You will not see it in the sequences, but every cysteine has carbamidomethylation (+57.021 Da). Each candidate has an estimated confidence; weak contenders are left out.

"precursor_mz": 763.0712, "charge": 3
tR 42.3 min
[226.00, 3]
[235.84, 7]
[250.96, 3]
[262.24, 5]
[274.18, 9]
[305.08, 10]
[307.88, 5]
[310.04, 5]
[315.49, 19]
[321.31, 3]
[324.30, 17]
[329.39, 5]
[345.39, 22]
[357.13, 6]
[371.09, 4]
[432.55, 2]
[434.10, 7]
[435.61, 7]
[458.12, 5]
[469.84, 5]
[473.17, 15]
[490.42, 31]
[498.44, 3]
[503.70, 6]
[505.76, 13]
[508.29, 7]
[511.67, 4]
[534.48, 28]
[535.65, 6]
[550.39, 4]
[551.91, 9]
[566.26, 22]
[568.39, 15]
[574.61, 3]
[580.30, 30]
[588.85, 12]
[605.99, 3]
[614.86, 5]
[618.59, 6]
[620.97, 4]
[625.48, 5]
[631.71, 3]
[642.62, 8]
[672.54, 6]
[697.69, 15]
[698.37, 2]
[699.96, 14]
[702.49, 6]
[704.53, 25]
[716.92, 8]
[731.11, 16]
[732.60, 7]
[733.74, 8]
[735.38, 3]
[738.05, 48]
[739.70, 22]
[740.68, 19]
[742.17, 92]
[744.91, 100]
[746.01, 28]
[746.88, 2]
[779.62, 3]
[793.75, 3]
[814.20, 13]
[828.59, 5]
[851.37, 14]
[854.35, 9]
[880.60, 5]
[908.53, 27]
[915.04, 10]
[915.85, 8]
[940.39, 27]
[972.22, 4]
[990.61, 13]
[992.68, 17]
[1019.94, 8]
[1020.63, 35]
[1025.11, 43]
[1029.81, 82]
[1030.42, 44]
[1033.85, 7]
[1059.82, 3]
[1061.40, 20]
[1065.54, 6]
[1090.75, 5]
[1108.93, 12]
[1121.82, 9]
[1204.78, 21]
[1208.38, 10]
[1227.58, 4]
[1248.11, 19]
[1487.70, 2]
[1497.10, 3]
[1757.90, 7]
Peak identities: y20²⁺ = 1029.81, y20-H2O²⁺ = 1020.63, b3 = 345.39, y11-NH3²⁺ or y11-H2O²⁺ = 566.26, b6 or y19-H2O³⁺ = 642.62, y12²⁺ = 618.59, b6-NH3 = 625.48, b8 = 828.59, y19²⁺ = 972.22, b12²⁺ = 605.99, y7-H2O = 698.37
First choice: TKDIALVSSHSAVM[Oxidation]DKSTVGPK
Match probability: 90%
Calculated mass: 2286.1889 Da | Explained intensity: 15% | Backbone bonds with an ion: 5 of 21 | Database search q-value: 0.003 | Order taken from the database: T1-K2, I4-S8, S9-H10, S11-A12, V13-K22

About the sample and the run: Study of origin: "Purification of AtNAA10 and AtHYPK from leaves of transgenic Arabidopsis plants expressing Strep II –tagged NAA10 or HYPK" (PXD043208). Sample source (organism): Arabidopsis thaliana. Sample conditions: material: leaf; time: 6 weeks after germination; medium: soil, short-day; extract: Strep-Tactin XT affinity pull-down eluate. Protein digestion was performed with trypsin. The instrument in this experiment was Q Exactive HF; ions were fragmented by CID. The fragment scans are low resolution (about ±0.5 m/z).